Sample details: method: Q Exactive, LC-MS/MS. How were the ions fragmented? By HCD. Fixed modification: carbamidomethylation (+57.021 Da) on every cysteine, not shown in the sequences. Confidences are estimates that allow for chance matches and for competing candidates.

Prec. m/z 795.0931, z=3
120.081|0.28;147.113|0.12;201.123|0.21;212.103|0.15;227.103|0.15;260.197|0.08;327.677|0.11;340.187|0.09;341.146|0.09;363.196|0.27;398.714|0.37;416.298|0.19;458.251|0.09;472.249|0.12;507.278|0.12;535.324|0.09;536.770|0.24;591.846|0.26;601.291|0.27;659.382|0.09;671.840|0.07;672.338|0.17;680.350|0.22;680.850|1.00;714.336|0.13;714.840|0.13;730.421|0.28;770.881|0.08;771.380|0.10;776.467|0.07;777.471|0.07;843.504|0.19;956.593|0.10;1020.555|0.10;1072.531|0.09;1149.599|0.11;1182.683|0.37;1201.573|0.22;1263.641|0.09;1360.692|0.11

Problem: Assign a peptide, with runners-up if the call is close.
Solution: VRGGHFAAFEEPELLAQDIRK (99%)

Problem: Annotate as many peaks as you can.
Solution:
147.113: y1
416.298: y3
659.382: y5
730.421: y6
843.504: y7
956.593: y8
1182.683: y10
591.846: y10++
507.278: b5
327.677: b6++
363.196: b7++
398.714: b8++
472.249: b9++
1072.531: b10
536.770: b10++
1201.573: b11
601.291: b11++
714.336: b13++
770.881: b14++
120.081: b2-NH3++
227.103: EP internal
340.187: PEL internal
714.840: b13++ iso1
771.380: b14++ iso1

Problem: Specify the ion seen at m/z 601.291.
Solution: At m/z 601.291: b11++, corresponding to the first 11 residues (VRGGHFAAFEE), charge 2+.